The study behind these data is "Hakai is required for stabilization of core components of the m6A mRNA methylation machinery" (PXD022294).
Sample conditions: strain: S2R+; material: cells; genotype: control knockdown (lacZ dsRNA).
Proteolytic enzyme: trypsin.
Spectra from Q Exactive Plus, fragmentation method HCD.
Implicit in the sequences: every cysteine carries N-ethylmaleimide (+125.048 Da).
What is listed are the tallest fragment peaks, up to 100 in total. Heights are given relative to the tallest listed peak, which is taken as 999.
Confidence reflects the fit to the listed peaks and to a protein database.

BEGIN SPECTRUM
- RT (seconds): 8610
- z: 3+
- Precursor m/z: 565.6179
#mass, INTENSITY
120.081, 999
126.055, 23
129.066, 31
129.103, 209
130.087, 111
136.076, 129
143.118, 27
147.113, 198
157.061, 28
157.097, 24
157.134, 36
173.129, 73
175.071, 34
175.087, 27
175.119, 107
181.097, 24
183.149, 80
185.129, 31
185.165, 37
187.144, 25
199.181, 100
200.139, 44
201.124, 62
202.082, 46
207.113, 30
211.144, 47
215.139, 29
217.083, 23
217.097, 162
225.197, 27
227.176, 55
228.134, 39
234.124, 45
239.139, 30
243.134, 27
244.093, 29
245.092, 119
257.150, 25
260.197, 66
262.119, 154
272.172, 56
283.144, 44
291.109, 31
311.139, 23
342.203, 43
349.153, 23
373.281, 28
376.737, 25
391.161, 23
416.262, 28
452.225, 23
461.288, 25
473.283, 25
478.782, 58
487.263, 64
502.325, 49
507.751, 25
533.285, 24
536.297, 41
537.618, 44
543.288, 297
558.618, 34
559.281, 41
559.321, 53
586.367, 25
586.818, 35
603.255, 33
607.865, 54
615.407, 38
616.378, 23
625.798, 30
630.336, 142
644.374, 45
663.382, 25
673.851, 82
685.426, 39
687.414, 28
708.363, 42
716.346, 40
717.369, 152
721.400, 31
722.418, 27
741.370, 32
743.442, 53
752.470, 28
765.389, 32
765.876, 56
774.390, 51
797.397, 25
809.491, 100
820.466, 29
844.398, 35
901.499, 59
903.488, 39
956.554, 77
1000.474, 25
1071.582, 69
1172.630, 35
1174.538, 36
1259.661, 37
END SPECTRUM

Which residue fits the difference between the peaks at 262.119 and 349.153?
The match is serine (S): gap 87.034, residue mass 87.032.

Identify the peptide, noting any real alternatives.
FNSSSTDFGHLELIK (0.99)

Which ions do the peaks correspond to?
120.081 [Imm-F], 129.103 [y1-H2O], 130.087 [y1-NH3], 147.113 [y1], 157.061 [internal SS-H2O], 175.071 [internal SS], 187.144 [y3^2+], 199.181 [internal LI-CO], 202.082 [internal NS], 215.139 [internal LE-CO], 217.083 [internal TD], 227.176 [internal LI], 234.124 [a2], 243.134 [internal LE], 245.092 [b2-NH3], 260.197 [y2], 262.119 [b2], 349.153 [b3], 373.281 [y3], 376.737 [y6^2+], 478.782 [y8^2+], 502.325 [y4], 536.297 [y9^2+], 586.818 [y10^2+], 615.407 [y5], 630.336 [y11^2+], 673.851 [y12^2+], 708.363 [y13-H2O^2+], 717.369 [y13^2+], 752.470 [y6], 765.389 [y14-H2O^2+], 774.390 [y14^2+], 809.491 [y7], 956.554 [y8], 1071.582 [y9], 1172.630 [y10], 1259.661 [y11]

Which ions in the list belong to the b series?
b2 and b3.